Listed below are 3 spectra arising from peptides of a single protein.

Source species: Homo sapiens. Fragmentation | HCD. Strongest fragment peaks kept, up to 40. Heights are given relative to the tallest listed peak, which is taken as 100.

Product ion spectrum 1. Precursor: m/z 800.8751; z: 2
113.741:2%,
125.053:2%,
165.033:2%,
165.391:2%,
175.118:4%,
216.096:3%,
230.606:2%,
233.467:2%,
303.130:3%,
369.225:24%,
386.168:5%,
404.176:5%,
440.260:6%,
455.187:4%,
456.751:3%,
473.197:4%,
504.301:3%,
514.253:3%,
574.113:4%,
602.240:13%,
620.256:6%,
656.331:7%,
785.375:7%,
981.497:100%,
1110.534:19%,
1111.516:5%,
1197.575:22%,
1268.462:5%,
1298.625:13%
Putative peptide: SSQTSEPVESEAPPR, probability 0.99
Peak identities:
175.118: y1
369.225: y3
440.260: y4
656.331: y6
785.375: y7
981.497: y9
1110.534: y10
1197.575: y11
1298.625: y12
303.130: b3
404.176: b4
620.256: b6
386.168: b4-H2O
473.197: b5-H2O
602.240: b6-H2O
216.096: int SQ

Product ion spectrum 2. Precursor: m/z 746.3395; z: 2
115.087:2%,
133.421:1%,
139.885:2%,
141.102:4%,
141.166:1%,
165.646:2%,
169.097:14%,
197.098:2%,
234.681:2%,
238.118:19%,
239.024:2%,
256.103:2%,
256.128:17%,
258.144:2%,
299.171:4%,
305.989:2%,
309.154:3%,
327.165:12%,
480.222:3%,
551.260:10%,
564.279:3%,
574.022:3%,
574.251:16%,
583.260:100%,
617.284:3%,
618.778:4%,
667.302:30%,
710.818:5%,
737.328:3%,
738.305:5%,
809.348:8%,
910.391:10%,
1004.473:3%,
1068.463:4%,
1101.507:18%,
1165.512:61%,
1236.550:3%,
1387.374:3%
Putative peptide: ASPAPGTTAEEAM(ox)SR, probability 0.99
Peak identities:
480.222: y4
738.305: y6
809.348: y7
910.391: y8
1068.463: y10
1165.512: y11
583.260: y11^2
1236.550: y12
618.778: y12^2
667.302: y13^2
710.818: y14^2
256.128: b3
327.165: b4
1101.507: y11-CH4SO
551.260: y11-CH4SO^2
574.251: y11-H2O^2
238.118: b3-H2O
309.154: b4-H2O
564.279: b7-H2O
299.171: a4
737.328: parent-H2O^2
141.102: int PA-CO
169.097: int PA

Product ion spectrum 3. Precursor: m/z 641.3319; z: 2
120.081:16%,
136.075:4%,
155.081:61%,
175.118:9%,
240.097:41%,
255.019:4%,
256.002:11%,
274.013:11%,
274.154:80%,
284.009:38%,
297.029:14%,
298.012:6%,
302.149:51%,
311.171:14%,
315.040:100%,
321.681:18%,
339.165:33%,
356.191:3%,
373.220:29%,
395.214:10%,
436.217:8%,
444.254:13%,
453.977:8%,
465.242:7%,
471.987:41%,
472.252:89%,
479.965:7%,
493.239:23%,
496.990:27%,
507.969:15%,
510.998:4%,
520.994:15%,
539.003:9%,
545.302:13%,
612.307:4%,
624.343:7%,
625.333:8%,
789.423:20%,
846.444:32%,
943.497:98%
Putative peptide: (pyro)-QQVPGFPTAPTR, probability 0.99
Peak identities:
175.118: y1
373.220: y3
444.254: y4
545.302: y5
321.681: y6^2
789.423: y7
395.214: y7^2
846.444: y8
943.497: y9
472.252: y9^2
240.097: b2
339.165: b3
436.217: b4
493.239: b5
356.191: y3-NH3
624.343: y6-H2O
625.333: y6-NH3
311.171: a3
465.242: a5
155.081: int PG
302.149: int PGF
120.081: F immonium

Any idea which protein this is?
Large proline-rich protein BAG6 (BAG6, P46379).

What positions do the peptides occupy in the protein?
SSQTSEPVESEAPPR (217-231), QQVPGFPTAPTR (490-501), ASPAPGTTAEEAMSR (972-986).

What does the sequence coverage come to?
They account for 42 of the protein's 1132 residues (4%).